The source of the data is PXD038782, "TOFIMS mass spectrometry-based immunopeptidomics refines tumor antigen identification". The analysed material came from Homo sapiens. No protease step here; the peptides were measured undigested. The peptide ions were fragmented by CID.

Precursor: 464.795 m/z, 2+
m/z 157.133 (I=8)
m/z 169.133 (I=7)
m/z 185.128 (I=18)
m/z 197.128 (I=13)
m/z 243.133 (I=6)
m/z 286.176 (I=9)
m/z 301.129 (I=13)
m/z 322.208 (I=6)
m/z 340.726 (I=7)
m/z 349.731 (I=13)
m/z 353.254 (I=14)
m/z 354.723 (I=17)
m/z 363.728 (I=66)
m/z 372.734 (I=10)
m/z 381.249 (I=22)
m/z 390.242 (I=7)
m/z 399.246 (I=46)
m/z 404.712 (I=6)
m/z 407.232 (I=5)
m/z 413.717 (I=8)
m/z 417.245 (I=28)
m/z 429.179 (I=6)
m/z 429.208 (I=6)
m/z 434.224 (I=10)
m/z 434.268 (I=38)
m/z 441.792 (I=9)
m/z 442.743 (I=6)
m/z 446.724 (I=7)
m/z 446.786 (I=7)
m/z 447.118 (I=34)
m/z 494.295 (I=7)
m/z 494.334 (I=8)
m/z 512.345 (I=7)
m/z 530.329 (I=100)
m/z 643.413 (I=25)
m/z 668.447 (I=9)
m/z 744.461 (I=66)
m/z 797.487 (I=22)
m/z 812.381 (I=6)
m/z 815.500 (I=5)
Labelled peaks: 417.245 y3 | 530.329 y4 | 643.413 y5 | 322.208 y5^2 | 744.461 y6 | 372.734 y6^2 | 815.500 y7 | 185.128 b2 | 286.176 b3 | 512.345 b5 | 668.447 b6 | 797.487 b7 | 399.246 b7^2 | 243.133 y2-H2O | 363.728 y6-H2O^2 | 381.249 b4-H2O | 494.334 b5-H2O | 390.242 b7-H2O^2 | 157.133 a2
Potential peptides:
  IATILREI | very strong
Calculated mass: 927.5753 Da
Bond coverage: 7 of 7
Measured neutral mass: 927.575 Da
Order not shown by the fragments: none